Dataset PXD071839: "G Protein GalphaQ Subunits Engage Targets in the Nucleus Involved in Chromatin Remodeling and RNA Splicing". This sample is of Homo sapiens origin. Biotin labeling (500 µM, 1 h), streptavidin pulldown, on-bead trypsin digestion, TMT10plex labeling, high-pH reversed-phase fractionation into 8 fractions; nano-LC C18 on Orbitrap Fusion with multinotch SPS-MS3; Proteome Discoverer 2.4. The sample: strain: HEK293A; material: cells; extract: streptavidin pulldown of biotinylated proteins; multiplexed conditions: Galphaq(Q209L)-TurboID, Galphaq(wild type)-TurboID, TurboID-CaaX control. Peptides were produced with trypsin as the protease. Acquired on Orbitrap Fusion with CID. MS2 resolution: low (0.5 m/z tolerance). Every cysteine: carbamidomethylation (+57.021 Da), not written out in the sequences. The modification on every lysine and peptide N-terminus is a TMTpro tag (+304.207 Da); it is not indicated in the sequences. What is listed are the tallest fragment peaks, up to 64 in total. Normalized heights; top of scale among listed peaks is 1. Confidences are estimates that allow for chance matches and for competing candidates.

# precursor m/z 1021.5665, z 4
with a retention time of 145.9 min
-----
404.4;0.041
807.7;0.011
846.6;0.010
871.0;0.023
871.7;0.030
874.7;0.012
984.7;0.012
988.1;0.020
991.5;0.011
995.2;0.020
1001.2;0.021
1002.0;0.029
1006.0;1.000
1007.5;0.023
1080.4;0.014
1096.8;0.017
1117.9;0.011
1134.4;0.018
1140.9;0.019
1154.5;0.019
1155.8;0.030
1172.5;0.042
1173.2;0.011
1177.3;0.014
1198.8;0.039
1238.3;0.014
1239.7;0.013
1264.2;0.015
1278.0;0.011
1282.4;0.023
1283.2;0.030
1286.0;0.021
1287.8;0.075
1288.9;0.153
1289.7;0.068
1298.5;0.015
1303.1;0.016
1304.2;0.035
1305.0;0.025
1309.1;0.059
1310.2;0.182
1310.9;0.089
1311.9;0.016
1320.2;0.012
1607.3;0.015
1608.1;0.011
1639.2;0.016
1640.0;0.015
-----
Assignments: y4++ at 404.4 | y7 at 1198.8 | y12++ at 871.0 | y19++ at 1283.2 | b17++ at 1172.5
Likeliest peptide: WELLQQM[+15.9949]NVGTRPINLEPIFQGYIDSLKR
Est. probability: 0.90
Not ruled out: none
Modified residues: oxidation on M7
Precursor mass error: +2.4 ppm
Bonds covered: 4 of 28
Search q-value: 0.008
From protein: Keratin, type II cytoskeletal 2 epidermal (KRT2, P35908)
Position in protein: 210-238
Neutral mass: 4082.237 Da
Order not shown by the fragments: W1-G10, T11-E17, P18-G22, Y23-D25, S26-R29